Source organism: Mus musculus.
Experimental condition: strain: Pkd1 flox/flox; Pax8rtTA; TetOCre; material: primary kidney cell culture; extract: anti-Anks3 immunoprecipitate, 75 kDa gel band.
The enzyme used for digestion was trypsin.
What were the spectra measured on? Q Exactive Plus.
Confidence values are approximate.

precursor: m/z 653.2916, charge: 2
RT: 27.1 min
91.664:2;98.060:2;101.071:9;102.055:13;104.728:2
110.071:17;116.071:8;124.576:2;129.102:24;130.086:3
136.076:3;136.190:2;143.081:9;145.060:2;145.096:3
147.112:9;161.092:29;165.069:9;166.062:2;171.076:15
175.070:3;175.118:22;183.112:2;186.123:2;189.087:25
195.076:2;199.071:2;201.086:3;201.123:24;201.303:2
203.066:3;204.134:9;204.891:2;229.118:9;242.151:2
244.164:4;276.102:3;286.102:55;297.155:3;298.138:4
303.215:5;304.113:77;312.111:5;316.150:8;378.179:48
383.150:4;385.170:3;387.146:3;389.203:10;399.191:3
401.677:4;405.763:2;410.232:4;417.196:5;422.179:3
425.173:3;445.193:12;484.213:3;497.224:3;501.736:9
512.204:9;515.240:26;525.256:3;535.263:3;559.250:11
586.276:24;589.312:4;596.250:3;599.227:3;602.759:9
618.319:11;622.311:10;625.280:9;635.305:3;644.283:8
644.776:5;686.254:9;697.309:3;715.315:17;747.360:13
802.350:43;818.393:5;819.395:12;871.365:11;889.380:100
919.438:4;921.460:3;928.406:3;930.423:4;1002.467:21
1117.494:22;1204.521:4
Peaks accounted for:
102.055  imm. E
110.071  imm. H
129.102  y1-18
130.086  y1-17
147.112  y1
161.092  a2
171.076  b2-18
175.070  internal-SS
183.112  internal-LS-18
186.123  y2-18
189.087  b2
201.086  internal-EA
201.123  internal-LS
203.066  internal-SD
204.134  y2
229.118  internal-DL
286.102  b3-18
298.138  internal-SDL-18
304.113  b3
312.111  internal-HC(pam)
316.150  internal-SDL
378.179  y3
383.150  internal-AHC(pam)
389.203  a4
399.191  b4-18
401.677  y7(2+)
417.196  b4
445.193  y8(2+)
497.224  y4-18
501.736  y9(2+)
515.240  y4
559.250  y10(2+)
586.276  y5
644.283  precursor-18(2+)
644.776  precursor-17(2+)
697.309  y6-18
715.315  y6
802.350  y7
871.365  y8-18
889.380  y8
928.406  b9
1002.467  y9
1117.494  y10
1204.521  y11
Ranking:
1. TSDLSSEAHC(pam)GK [strong]
Chemical formula: C51H84N16O22S
Calculated monoisotopic mass: 1304.5667 Da
Share of listed intensity explained: 75%
Backbone bonds with an ion: 11 of 11
Observed mass: 1304.569 Da